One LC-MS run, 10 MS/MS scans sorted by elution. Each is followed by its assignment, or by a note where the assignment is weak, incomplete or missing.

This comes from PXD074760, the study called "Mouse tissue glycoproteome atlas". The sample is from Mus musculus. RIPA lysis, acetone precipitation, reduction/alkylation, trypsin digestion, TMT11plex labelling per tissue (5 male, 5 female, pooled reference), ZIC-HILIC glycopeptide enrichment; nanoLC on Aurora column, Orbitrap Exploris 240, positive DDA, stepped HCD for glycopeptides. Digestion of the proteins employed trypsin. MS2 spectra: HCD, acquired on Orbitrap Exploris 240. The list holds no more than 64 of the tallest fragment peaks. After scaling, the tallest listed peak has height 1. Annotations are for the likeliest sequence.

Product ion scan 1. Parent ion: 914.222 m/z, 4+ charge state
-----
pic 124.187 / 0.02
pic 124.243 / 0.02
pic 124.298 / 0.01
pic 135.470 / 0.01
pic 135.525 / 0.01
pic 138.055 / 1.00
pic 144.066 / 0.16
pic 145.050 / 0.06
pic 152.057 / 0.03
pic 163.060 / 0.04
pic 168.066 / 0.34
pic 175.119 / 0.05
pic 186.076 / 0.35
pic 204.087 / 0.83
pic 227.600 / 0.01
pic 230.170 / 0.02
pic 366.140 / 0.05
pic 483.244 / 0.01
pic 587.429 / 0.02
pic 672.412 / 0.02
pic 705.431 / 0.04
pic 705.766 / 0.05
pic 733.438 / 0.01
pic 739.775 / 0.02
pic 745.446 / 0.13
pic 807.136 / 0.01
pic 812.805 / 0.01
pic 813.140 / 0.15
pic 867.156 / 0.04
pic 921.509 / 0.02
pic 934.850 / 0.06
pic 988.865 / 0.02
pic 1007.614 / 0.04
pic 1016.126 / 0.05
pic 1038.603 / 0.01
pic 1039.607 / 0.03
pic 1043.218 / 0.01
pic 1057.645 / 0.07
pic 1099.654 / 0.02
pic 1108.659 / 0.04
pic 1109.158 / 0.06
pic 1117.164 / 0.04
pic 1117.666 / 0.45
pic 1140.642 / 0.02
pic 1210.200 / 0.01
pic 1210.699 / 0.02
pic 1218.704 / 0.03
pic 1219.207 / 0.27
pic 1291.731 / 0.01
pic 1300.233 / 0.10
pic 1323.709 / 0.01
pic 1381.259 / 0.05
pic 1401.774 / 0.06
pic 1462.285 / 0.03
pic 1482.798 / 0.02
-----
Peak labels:
m/z 138.055: oxonium HexNAc fragment
m/z 144.066: oxonium HexNAc fragment
m/z 168.066: oxonium HexNAc-2H2O
m/z 175.119: y1
m/z 186.076: oxonium HexNAc-H2O
m/z 204.087: oxonium HexNAc
m/z 230.170: tag ion
m/z 366.140: oxonium HexHexNAc
m/z 483.244: y4
m/z 587.429: b1
m/z 745.446: Y1^3
m/z 813.140: Y2^3
m/z 867.156: Y3^3
m/z 1016.126: Y0^2
m/z 1117.666: Y1^2
m/z 1219.207: Y2^2
m/z 1300.233: Y3^2
m/z 1381.259: Y4^2
m/z 1462.285: Y5^2
Assignment: [TMT6plex]-K[TMT6plex]LNYTLK[TMT6plex]GNHR with an N-glycan of about 1623 Da, composition not settled
Est. probability: 90%

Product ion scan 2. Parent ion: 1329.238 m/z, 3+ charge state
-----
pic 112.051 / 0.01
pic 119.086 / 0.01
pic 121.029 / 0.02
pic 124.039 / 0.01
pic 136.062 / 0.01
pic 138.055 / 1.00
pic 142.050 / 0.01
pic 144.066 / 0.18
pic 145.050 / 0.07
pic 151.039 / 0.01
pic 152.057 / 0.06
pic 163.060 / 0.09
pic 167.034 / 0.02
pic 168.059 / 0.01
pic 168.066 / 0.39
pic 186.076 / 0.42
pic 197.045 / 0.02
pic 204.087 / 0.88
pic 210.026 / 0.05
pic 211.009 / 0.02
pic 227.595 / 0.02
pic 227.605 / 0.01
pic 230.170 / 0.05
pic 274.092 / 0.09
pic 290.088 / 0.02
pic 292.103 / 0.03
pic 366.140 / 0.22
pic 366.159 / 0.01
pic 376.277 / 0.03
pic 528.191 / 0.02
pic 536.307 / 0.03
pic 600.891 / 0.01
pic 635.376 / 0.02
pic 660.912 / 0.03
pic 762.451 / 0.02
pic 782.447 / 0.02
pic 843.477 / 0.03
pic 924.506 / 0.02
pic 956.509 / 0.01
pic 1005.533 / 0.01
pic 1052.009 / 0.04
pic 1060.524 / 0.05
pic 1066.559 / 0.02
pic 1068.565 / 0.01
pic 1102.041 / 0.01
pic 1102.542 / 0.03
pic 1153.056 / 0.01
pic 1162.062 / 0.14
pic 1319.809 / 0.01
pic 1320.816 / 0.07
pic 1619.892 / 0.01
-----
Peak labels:
m/z 138.055: oxonium HexNAc fragment
m/z 144.066: oxonium HexNAc fragment
m/z 168.066: oxonium HexNAc-2H2O
m/z 186.076: oxonium HexNAc-H2O
m/z 204.087: oxonium HexNAc
m/z 230.170: tag ion
m/z 366.140: oxonium HexHexNAc
m/z 376.277: y1
m/z 528.191: oxonium Hex2HexNAc
m/z 536.307: y2
m/z 635.376: y3
m/z 782.447: y4
m/z 1060.524: Y0^2
m/z 1068.565: y7
m/z 1162.062: Y1^2
Assignment: [TMT6plex]-TC[Carbamidomethyl]VSNC[Carbamidomethyl]TASQFVC[Carbamidomethyl]K[TMT6plex], glycosylated (about 1865 Da of glycan, composition uncertain), taking the precursor as the M+1 isotope peak
Est. probability: 90%

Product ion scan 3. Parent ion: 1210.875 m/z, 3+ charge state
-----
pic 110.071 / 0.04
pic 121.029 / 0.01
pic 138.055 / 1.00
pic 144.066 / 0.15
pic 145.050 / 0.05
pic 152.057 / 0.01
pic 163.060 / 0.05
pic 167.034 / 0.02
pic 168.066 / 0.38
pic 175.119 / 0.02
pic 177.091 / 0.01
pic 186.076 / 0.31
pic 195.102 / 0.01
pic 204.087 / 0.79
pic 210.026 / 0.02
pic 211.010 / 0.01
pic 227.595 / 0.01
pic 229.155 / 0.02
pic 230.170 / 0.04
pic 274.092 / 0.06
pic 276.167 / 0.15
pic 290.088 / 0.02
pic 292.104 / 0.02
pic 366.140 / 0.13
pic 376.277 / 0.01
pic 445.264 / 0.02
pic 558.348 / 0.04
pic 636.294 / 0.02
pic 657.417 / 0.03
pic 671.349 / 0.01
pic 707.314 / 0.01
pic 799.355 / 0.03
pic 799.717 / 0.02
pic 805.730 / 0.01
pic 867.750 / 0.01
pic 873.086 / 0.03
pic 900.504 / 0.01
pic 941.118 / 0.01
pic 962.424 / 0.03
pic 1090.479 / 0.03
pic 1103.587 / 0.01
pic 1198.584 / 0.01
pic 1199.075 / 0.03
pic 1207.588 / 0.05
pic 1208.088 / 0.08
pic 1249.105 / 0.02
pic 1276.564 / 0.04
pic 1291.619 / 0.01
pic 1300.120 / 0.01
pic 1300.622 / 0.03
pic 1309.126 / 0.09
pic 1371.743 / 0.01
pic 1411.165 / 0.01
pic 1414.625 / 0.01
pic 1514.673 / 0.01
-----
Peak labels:
m/z 110.071: Imm-H
m/z 138.055: oxonium HexNAc fragment
m/z 144.066: oxonium HexNAc fragment
m/z 168.066: oxonium HexNAc-2H2O
m/z 175.119: y1
m/z 186.076: oxonium HexNAc-H2O
m/z 204.087: oxonium HexNAc
m/z 230.170: tag ion
m/z 276.167: y2
m/z 366.140: oxonium HexHexNAc
m/z 445.264: b2
m/z 558.348: b3
m/z 636.294: y6
m/z 657.417: b4
m/z 707.314: y11^2
m/z 799.355: y7
m/z 873.086: Y1^3
m/z 900.504: b6
m/z 962.424: y8
m/z 1090.479: y9
m/z 1207.588: Y0^2
m/z 1208.088: Y0^2+i
m/z 1276.564: y10
m/z 1309.126: Y1^2
m/z 1514.673: y12
Assignment: [TMT6plex]-SQLVNETHWQYYGTSDTR, glycosylated (about 1216 Da of glycan, composition uncertain)
Est. probability: 90%

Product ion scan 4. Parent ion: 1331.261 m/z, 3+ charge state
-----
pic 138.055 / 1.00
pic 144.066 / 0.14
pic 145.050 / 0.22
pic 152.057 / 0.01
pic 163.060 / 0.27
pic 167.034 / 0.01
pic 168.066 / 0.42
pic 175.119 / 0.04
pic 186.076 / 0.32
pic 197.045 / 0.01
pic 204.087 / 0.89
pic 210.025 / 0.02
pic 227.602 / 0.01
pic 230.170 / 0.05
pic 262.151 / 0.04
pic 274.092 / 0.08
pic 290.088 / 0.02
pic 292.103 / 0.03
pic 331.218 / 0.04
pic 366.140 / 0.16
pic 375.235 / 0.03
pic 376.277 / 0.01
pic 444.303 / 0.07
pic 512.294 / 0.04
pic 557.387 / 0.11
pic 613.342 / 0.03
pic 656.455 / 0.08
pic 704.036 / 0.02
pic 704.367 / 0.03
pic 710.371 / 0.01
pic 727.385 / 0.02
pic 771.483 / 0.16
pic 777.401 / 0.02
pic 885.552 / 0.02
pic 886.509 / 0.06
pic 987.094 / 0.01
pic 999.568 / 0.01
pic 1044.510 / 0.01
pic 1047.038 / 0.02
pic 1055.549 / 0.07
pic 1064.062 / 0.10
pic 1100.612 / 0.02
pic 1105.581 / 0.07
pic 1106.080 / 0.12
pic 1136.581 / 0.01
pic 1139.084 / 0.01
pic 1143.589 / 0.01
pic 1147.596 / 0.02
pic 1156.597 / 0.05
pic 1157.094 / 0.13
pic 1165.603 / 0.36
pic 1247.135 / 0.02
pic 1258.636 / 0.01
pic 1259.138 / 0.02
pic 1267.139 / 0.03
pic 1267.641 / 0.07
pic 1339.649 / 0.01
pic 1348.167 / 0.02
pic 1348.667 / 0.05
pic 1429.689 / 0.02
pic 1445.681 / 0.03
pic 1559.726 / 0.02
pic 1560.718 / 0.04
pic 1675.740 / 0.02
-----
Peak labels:
m/z 138.055: oxonium HexNAc fragment
m/z 144.066: oxonium HexNAc fragment
m/z 168.066: oxonium HexNAc-2H2O
m/z 175.119: y1
m/z 186.076: oxonium HexNAc-H2O
m/z 204.087: oxonium HexNAc
m/z 230.170: tag ion
m/z 262.151: y2
m/z 331.218: b1
m/z 366.140: oxonium HexHexNAc
m/z 375.235: y3
m/z 444.303: b2
m/z 512.294: y4
m/z 557.387: b3
m/z 613.342: y5
m/z 656.455: b4
m/z 727.385: y6
m/z 771.483: b5
m/z 777.401: Y1^3
m/z 999.568: b7
m/z 1064.062: Y0^2
m/z 1100.612: b8
m/z 1165.603: Y1^2
m/z 1267.139: Y2^2
m/z 1267.641: Y2^2+i
m/z 1348.167: Y3^2
m/z 1348.667: Y3^2+i
Assignment: [TMT6plex]-TILVDNNTWNNTHISR, glycosylated (about 1865 Da of glycan, composition uncertain)
Est. probability: 90%

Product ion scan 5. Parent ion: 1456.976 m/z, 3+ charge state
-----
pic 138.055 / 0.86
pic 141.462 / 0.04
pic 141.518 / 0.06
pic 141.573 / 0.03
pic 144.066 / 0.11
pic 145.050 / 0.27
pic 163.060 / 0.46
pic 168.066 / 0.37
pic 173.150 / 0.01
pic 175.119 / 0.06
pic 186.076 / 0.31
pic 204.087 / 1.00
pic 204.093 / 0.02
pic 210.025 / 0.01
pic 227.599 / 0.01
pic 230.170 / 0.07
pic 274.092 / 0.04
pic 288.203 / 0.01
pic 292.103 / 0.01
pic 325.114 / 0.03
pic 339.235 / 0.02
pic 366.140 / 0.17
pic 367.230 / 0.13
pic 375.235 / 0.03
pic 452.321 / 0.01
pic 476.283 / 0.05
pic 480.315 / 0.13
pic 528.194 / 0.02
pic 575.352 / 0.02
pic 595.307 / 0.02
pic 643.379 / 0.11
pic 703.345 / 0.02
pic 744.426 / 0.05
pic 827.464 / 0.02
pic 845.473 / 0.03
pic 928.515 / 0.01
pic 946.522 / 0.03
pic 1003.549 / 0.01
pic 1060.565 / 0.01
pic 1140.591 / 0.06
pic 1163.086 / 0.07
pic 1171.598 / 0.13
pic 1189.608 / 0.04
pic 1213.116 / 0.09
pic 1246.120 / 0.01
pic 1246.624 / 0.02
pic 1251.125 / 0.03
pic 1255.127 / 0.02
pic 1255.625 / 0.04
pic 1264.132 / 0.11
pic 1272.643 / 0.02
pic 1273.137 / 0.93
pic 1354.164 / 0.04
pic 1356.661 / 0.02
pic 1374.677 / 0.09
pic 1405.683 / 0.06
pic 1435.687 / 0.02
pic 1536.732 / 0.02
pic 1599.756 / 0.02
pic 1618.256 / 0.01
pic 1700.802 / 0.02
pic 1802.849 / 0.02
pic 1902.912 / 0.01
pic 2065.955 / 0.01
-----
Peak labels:
m/z 138.055: oxonium HexNAc fragment
m/z 144.066: oxonium HexNAc fragment
m/z 168.066: oxonium HexNAc-2H2O
m/z 175.119: y1
m/z 186.076: oxonium HexNAc-H2O
m/z 204.087: oxonium HexNAc
m/z 230.170: tag ion
m/z 288.203: y2
m/z 339.235: a1
m/z 366.140: oxonium HexHexNAc
m/z 367.230: b1
m/z 375.235: y3
m/z 452.321: a2
m/z 476.283: y4
m/z 480.315: b2
m/z 528.194: oxonium Hex2HexNAc
m/z 575.352: y5
m/z 595.307: b9^2
m/z 643.379: b3
m/z 703.345: b11^2
m/z 744.426: b4
m/z 827.464: b5-H2O
m/z 845.473: b5
m/z 928.515: b6-H2O
m/z 946.522: b6
m/z 1003.549: b7
m/z 1060.565: b8
m/z 1171.598: b9-H2O
m/z 1189.608: b9
m/z 1272.643: b10-H2O
m/z 1273.137: Y1^2
m/z 1374.677: Y2^2
m/z 1405.683: b11
m/z 1536.732: Y4^2
Assignment: [TMT6plex]-HLYTTTGGETDFTNVTSLR carrying about 2027 Da of N-glycan of unsettled composition
Est. probability: 90%

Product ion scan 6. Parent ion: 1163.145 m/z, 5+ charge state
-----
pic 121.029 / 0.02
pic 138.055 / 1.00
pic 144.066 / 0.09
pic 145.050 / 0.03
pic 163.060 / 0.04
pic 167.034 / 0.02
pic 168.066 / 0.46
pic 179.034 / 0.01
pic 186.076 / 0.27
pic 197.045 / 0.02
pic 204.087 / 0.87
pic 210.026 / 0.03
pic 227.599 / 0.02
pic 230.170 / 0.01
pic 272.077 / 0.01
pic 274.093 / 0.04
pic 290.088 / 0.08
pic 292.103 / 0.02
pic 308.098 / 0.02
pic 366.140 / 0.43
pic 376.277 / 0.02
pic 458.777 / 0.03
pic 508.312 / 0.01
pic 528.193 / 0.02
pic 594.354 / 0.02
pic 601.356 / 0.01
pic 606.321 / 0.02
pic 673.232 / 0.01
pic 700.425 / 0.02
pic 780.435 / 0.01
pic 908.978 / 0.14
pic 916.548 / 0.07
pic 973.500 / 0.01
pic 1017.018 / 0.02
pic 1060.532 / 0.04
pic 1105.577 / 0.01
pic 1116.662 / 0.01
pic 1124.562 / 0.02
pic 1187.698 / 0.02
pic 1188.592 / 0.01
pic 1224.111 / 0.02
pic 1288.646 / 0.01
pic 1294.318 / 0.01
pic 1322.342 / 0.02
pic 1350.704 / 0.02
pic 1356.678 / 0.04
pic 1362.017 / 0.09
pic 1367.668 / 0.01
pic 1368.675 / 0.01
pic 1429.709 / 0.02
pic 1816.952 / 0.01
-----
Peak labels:
m/z 138.055: oxonium HexNAc fragment
m/z 144.066: oxonium HexNAc fragment
m/z 168.066: oxonium HexNAc-2H2O
m/z 186.076: oxonium HexNAc-H2O
m/z 204.087: oxonium HexNAc
m/z 230.170: tag ion
m/z 366.140: oxonium HexHexNAc
m/z 376.277: y1
m/z 458.777: y6^2
m/z 508.312: y7^2
m/z 528.193: oxonium Hex2HexNAc
m/z 594.354: y9^2
m/z 601.356: b4
m/z 606.321: y15^3
m/z 700.425: b5
m/z 780.435: y13^2
m/z 908.978: y15^2
m/z 916.548: y6
m/z 973.500: y16^2
m/z 1017.018: y17^2
m/z 1060.532: y18^2
m/z 1116.662: y8
m/z 1124.562: y19^2
m/z 1187.698: y9
m/z 1188.592: y20^2
m/z 1224.111: y21^2
m/z 1294.318: Y0^3
m/z 1362.017: Y1^3
m/z 1367.668: y24^2
m/z 1429.709: Y2^3
m/z 1816.952: y15
Assignment: [TMT6plex]-SLGNVNFSVSAEAQQSSEPC[Carbamidomethyl]GSEVATVPETGRK[TMT6plex] carrying about 1931 Da of N-glycan of unsettled composition
Est. probability: 90%

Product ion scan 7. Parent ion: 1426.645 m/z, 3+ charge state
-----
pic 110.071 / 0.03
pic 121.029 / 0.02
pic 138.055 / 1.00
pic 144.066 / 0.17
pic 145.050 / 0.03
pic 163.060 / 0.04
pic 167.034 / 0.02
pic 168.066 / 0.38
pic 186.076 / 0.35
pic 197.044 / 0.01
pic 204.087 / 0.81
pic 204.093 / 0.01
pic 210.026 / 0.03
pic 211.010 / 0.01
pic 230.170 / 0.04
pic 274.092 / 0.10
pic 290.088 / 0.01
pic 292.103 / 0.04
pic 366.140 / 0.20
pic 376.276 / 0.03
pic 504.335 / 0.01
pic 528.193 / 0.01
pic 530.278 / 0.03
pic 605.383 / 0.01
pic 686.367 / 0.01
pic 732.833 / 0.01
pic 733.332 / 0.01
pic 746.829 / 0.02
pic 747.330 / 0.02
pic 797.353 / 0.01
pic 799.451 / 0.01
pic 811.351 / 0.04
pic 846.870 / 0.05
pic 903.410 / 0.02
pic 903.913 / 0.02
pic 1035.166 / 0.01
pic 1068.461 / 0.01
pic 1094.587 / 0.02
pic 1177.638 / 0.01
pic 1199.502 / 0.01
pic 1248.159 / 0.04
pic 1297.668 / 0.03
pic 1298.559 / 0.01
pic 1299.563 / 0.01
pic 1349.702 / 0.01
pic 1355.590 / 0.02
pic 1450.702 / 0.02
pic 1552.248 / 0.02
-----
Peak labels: no ion series assigned
Assignment: no peptide assigned

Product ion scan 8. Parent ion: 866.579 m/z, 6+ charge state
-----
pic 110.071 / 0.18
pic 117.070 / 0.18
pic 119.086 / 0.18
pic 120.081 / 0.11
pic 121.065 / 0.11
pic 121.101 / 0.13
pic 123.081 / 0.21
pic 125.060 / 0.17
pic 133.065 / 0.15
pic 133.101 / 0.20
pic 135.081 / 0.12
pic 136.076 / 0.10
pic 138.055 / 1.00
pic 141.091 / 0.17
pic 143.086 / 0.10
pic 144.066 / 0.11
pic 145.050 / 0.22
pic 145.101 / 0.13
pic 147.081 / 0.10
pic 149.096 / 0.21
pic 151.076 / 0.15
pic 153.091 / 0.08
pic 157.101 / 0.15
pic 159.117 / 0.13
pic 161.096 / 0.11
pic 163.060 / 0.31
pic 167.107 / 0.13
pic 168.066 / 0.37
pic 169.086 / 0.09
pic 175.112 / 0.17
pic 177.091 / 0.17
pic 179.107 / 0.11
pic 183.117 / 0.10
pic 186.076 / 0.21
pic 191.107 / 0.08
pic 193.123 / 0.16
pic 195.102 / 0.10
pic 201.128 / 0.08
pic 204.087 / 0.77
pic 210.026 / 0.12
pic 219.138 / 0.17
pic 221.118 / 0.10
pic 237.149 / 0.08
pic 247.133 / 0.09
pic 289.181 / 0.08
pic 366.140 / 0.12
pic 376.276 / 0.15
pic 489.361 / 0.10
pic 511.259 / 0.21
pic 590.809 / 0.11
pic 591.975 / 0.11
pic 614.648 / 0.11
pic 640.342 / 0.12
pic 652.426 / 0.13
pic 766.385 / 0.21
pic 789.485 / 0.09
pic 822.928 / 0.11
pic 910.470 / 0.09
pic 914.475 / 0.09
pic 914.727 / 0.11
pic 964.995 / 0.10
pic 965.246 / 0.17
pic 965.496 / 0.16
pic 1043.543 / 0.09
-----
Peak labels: no ion series assigned
Assignment: none found

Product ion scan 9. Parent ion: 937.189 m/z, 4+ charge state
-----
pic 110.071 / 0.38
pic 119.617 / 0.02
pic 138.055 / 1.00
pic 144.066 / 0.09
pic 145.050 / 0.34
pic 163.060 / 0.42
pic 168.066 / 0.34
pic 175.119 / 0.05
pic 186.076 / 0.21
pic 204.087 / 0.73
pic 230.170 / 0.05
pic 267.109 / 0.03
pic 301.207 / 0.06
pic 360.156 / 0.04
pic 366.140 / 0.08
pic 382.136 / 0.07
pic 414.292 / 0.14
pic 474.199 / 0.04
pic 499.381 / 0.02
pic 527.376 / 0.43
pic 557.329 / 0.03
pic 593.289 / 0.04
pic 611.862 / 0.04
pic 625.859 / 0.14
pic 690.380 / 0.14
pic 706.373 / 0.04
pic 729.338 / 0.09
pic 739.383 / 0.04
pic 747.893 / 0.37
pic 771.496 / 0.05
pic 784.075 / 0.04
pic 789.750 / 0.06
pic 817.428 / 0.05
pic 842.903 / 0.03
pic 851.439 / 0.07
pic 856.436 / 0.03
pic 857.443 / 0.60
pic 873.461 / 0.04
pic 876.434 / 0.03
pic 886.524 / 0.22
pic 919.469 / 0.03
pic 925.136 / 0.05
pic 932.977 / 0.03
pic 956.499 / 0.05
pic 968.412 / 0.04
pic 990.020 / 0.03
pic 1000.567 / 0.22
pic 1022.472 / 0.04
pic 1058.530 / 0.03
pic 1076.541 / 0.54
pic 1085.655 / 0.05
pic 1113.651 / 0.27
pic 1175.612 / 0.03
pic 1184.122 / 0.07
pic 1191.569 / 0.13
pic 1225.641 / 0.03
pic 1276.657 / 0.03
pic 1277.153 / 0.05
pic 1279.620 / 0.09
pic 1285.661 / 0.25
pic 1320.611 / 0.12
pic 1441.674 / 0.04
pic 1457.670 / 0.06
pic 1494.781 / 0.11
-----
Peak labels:
m/z 110.071: Imm-H
m/z 138.055: oxonium HexNAc fragment
m/z 144.066: oxonium HexNAc fragment
m/z 168.066: oxonium HexNAc-2H2O
m/z 175.119: y1
m/z 186.076: oxonium HexNAc-H2O
m/z 204.087: oxonium HexNAc
m/z 230.170: tag ion
m/z 267.109: HE internal
m/z 301.207: b1
m/z 360.156: PFD internal
m/z 366.140: oxonium HexHexNAc
m/z 382.136: HED internal
m/z 414.292: b2
m/z 474.199: PFDN internal
m/z 499.381: a3
m/z 527.376: b3
m/z 625.859: b9^2
m/z 690.380: b10^2
m/z 739.383: b11-NH3^2
m/z 747.893: b11^2
m/z 771.496: b5
m/z 789.750: Y0^3
m/z 856.436: y7-NH3
m/z 857.443: Y1^3
m/z 873.461: y7
m/z 876.434: b13^2
m/z 886.524: b6
m/z 925.136: Y2^3
m/z 932.977: b14^2
m/z 1000.567: b7
m/z 1085.655: a8
m/z 1113.651: b8
m/z 1184.122: Y0^2
m/z 1285.661: Y1^2
m/z 1494.781: b11
Assignment: [TMT6plex]-ALLPFDNLHEDPC[Carbamidomethyl]LLTN[Glycan:HexNAc2Hex6]R
Est. probability: 90%
Modified residues: a TMT 6/10/11-plex tag on the N-terminus, carbamidomethylation on C13 and an N-glycan of composition HexNAc2Hex6 on N17 | Monoisotopic mass: 3744.7012 Da | Bonds covered: 13 of 17 | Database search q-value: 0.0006 | Stretches of unproven order: P4-F5, P12-C13, L15-N17

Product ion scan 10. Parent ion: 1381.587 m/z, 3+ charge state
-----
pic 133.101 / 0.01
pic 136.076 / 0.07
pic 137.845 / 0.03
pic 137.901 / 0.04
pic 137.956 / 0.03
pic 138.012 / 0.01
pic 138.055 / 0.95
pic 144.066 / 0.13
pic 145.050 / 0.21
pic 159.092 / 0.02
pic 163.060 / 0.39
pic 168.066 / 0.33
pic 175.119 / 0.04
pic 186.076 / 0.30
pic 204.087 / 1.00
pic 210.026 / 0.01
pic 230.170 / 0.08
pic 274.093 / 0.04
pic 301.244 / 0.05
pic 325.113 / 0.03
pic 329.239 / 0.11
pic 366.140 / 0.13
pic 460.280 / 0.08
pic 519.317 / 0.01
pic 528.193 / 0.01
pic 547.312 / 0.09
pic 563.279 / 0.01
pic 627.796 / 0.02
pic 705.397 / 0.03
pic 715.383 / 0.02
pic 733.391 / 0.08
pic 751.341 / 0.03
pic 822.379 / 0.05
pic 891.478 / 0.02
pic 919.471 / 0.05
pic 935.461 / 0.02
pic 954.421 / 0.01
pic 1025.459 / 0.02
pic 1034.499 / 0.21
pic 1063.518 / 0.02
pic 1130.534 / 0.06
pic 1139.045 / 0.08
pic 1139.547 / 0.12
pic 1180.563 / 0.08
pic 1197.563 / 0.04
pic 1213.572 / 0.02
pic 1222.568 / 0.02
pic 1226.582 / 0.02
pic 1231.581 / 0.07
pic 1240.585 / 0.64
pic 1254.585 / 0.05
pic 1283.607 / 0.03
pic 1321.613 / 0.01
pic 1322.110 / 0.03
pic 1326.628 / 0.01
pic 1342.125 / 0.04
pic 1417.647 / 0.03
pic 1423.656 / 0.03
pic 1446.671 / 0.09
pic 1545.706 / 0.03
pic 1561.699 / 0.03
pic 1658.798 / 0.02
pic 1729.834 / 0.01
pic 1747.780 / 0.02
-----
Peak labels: no ion series assigned
Assignment: no reliable match